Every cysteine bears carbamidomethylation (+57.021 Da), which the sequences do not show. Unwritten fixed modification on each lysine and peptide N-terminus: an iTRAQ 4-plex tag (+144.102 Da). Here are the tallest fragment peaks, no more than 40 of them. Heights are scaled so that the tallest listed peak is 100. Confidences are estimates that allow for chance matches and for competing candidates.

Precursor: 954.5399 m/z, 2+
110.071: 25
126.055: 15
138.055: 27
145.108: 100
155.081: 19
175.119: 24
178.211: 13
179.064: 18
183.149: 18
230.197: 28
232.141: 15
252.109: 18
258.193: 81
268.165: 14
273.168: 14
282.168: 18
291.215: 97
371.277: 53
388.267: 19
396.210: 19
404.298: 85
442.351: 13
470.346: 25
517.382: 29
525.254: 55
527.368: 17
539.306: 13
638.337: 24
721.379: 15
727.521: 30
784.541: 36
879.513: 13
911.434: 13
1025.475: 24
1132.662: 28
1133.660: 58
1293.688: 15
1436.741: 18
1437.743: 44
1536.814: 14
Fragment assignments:
- 110.071: imm. H
- 145.108: whole tag
- 268.165: internal GPL
- 282.168: b1
- 291.215: y1
- 396.210: b2
- 404.298: y2
- 517.382: y3
- 525.254: b3
- 638.337: b4
- 721.379: b5-H2O
- 727.521: y5
- 784.541: y6
- 911.434: b7
- 1025.475: b8
Leading candidate: HNELTGDNVGPLILK
Estimated confidence: very strong
Mods: only the fixed ones
Formula: C79[13C]6H142N22[15N]2O25
Calculated mass: 1907.0720 Da
Intensity explained: 49%
Cleavages seen: 11 of 14
Protein match: CDGSH iron-sulfur domain-containing protein 2 (Cisd2, Q9CQB5)
Location: 117-131
Measured neutral mass: 1907.065 Da
Order not fixed by the main ion series: T5-D7, P11-L12

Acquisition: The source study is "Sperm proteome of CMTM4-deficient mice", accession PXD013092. organism=Mus musculus. Experimental condition: material: sperm; itraq mix: Cmtm4 knockout and wild type. Proteolytic enzyme: trypsin. Data were collected on Q Exactive.